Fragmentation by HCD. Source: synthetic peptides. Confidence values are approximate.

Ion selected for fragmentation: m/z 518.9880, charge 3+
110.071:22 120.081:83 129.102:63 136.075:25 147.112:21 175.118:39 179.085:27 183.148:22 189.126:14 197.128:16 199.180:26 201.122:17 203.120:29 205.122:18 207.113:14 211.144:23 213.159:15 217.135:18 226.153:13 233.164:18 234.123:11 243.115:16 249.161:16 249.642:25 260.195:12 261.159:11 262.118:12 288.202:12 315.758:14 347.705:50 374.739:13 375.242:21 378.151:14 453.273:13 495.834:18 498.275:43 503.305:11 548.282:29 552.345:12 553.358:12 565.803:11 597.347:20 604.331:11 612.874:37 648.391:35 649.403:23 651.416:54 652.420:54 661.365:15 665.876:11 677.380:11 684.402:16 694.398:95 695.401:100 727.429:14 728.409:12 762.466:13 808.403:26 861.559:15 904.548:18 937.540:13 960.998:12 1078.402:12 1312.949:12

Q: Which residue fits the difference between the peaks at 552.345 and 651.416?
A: The gap comes to 99.071. The residue that fits is valine (V), residue mass 99.068.

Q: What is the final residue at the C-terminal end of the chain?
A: Arginine [R].

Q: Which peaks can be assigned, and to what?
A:
175.118,y1 +R
498.275,y4 +HVS
249.642,y4++
597.347,y5 +V
694.398,y6 +P
347.705,y6++
904.548,y8 +PI
453.273,b4
552.345,b5 +V
651.416,b6 +V
374.739,b7++ +P
861.559,b8 +I
677.380,y6-NH3
110.071,immonium H

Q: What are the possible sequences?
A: NPKIVVPIPVHVSR - confident, 99%